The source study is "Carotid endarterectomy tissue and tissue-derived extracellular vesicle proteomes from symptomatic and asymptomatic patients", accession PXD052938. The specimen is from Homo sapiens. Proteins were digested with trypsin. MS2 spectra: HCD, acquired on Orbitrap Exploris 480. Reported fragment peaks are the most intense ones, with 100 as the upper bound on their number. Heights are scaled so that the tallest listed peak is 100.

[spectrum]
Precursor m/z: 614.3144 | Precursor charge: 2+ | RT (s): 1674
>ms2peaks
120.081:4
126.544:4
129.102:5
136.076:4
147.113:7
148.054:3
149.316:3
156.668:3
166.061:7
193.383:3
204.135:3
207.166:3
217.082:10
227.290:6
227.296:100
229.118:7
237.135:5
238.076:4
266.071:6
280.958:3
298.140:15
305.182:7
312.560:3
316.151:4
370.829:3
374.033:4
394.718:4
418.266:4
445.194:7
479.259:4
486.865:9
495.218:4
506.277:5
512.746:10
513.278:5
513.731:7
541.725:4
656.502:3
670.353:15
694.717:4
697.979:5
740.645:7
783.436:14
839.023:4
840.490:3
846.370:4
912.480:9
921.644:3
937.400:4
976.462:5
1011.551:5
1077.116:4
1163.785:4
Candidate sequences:
1) DTVQ[+0.9840]IHDITGK, 0.99
Monoisotopic mass: 1226.6143 Da; Precursor error: -0.0 ppm; Explained intensity: 34%; Cleavages seen: 8 of 10; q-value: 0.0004; Taxon: Homo sapiens; Order taken from the database: D1-T2, H6-D7
Matched peaks:
| m/z | ion |
|---|---|
| 129.102 | y1-H2O |
| 147.113 | y1 |
| 204.135 | y2 |
| 217.082 | b2 |
| 298.140 | b3-H2O |
| 305.182 | y3 |
| 316.151 | b3 |
| 418.266 | y4 |
| 445.194 | b4 |
| 479.259 | internal VQ[+0.9840]IH |
| 495.218 | internal Q[+0.9840]IHD |
| 506.277 | y9^2+ |
| 512.746 | b9^2+ |
| 670.353 | y6 |
| 783.436 | y7 |
| 912.480 | y8 |
| 1011.551 | y9 |